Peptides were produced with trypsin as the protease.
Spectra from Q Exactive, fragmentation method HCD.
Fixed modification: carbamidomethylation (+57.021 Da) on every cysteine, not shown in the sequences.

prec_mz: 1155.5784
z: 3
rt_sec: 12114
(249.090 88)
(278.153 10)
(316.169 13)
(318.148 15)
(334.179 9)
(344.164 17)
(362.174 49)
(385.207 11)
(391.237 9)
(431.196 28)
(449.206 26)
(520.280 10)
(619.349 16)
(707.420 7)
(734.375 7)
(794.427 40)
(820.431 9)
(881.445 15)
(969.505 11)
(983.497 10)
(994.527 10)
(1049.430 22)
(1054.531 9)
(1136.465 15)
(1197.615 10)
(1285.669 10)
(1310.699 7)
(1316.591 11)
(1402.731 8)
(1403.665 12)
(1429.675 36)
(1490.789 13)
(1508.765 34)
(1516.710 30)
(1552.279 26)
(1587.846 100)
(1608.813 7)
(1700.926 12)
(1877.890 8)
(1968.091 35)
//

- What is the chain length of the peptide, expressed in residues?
  32 amino acid residues.

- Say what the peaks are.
  y2 +MK	278.153
y3 +L	391.237
y4 +E	520.280
y5 +V	619.349
y6 +D	734.375
y7 +F	881.445
y8 +I	994.527
y13	1490.789
y14 +P	1587.846
y14++	794.427
y15 +I	1700.926
y18 +PGI	1968.091
y24++	1285.669
y26++ +YA	1402.731
y28++ +PD	1508.765
y29++ +S	1552.279
y30++ +I	1608.813
b2 +M[Oxidation]T	249.090
b3 +I	362.174
b4 +S	449.206
b18	1877.890
b3-H2O	344.164
b4-CH4SO	385.207
b4-H2O	431.196
a3	334.179

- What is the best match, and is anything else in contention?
  1) M[Oxidation]TISPDYAYGSTGHPGIIPPNATLIFDVELMK	99%